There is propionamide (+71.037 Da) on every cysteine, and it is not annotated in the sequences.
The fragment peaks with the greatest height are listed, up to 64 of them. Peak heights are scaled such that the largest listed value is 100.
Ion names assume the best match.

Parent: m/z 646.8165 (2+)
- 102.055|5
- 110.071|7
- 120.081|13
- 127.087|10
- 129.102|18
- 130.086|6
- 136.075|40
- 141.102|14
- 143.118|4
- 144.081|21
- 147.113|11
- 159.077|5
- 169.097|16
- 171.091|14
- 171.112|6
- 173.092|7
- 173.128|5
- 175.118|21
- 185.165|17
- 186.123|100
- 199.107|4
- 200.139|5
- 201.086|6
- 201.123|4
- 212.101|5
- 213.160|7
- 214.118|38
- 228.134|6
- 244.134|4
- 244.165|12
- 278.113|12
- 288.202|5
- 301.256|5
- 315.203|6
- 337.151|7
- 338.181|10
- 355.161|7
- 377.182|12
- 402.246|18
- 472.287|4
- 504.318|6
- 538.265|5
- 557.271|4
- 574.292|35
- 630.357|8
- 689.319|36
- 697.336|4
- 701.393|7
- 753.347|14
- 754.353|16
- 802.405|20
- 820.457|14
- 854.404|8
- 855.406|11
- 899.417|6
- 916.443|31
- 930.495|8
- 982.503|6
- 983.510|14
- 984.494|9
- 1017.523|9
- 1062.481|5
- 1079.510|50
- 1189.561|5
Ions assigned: 136.075 imm Y, 175.118 y1, 186.123 a2, 200.139 internal NI-CO, 214.118 b2, 228.134 internal NI, 278.113 internal YN, 288.202 y2, 377.182 b3, 402.246 y3, 557.271 y5-NH3, 574.292 y5, 689.319 y6, 802.405 y7, 899.417 y8-NH3, 916.443 y8, 1062.481 y9-NH3, 1079.510 y9
Best candidate: NVYNIDGDNLR
Confidence: confident, 99%
Mods: none | Calculated monoisotopic mass: 1291.6157 Da | Precursor error: +2.1 ppm | Bond coverage: 8 of 10 | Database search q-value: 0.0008 | Source protein: Adenylyl-sulfate kinase (PANT1444_LOCUS11731, A0A7S0HQZ9) | Location: 233-243 | Measured neutral mass: 1291.618 Da

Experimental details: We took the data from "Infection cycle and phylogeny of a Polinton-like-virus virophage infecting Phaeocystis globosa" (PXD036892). Sample conditions: method: Q Exactive HF. Peptides were generated by digestion with trypsin. MS2 fragmentation method: HCD.